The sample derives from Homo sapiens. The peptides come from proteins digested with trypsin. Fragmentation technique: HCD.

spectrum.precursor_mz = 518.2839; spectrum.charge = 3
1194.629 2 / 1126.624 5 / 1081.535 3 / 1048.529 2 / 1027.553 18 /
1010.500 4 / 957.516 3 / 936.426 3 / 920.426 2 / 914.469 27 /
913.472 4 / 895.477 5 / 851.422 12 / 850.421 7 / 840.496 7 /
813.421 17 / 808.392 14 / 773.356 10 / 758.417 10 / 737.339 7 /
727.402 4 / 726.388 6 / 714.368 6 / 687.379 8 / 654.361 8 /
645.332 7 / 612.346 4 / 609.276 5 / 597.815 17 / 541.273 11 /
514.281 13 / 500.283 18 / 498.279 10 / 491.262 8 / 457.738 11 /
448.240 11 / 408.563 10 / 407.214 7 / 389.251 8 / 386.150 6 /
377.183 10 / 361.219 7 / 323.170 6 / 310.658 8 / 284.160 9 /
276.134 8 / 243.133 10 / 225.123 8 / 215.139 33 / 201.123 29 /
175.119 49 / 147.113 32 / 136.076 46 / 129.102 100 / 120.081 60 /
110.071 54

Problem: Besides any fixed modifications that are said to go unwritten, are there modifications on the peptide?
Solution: No modification to report.

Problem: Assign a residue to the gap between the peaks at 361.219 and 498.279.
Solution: A gap of 137.060 fits histidine (H), residue mass 137.059.

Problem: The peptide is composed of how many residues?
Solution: Residues: 14.

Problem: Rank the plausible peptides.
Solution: ELSPVLTSEVHSVR [0.99]

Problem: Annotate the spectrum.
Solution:
110.071 → imm(H)
175.119 → y1
215.139 → a2
225.123 → b2-H2O
243.133 → b2
284.160 → internal SPV
361.219 → y3
407.214 → y7(2+)
408.563 → y11(3+)
457.738 → y8(2+)
498.279 → y4
514.281 → y9(2+)
612.346 → y11(2+)
726.388 → y6
813.421 → y7
914.469 → y8
1027.553 → y9
1126.624 → y10